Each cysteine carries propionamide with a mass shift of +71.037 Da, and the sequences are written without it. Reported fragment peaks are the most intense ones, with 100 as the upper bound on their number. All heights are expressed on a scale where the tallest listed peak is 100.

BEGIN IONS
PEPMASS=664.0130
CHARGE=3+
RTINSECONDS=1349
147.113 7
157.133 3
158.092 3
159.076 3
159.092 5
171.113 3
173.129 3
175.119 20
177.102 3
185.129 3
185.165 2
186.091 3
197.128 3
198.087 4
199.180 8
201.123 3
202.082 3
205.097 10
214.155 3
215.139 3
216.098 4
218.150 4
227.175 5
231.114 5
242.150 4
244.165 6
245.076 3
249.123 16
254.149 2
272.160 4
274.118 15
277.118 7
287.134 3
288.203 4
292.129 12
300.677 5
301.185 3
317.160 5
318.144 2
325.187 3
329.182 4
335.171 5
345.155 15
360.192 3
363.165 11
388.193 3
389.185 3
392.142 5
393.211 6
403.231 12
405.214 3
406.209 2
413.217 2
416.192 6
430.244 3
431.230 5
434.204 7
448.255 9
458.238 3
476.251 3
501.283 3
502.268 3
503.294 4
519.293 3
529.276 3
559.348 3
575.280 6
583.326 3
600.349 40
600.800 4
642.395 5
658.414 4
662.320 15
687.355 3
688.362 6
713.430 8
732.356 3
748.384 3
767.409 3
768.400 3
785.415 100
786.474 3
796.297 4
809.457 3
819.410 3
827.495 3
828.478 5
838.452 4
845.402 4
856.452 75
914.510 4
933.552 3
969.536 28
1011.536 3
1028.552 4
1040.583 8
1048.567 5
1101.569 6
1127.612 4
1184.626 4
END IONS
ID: QLYIDETVNSNIPTNLR
Probability: 99%
Modifications: none | Calculated mass: 1989.0167 Da | Precursor error: +0.2 ppm | Share of listed intensity explained: 17% | Bond coverage: 10 of 16 | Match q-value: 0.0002 | Protein match: Fibrinogen beta chain (FGB, P02675)
Peak labels: 175.12 = y1+, 288.20 = y2+, 503.29 = y4+, 600.35 = y5+, 300.68 = y5++, 713.43 = y6+, 914.51 = y8+, 1028.55 = y9+, 1127.61 = y10+, 529.28 = y14+++, 242.15 = b2+, 405.21 = b3+, 158.09 = y1-NH3+, 583.33 = y5-NH3+, 809.46 = y7-H2O+, 1011.54 = y9-NH3+, 388.19 = b3-NH3+, 845.40 = b7-H2O+, 214.16 = a2+

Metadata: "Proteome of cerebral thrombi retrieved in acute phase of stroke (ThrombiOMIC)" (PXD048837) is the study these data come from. The origin of the sample is Homo sapiens. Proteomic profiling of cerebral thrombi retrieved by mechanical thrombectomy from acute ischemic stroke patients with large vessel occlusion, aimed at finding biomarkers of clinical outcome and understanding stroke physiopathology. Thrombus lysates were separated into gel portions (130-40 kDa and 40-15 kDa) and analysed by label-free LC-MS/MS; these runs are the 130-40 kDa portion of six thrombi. Conditions of this sample: material: cerebral thrombus; clinical group: acute ischemic stroke with large vessel occlusion; treatment: mechanical thrombectomy; extract: gel portion 130-40 kDa, in-gel tryptic digest. Digestion enzyme: trypsin. The peptide ions were fragmented by HCD; the mass spectrometer was Q Exactive.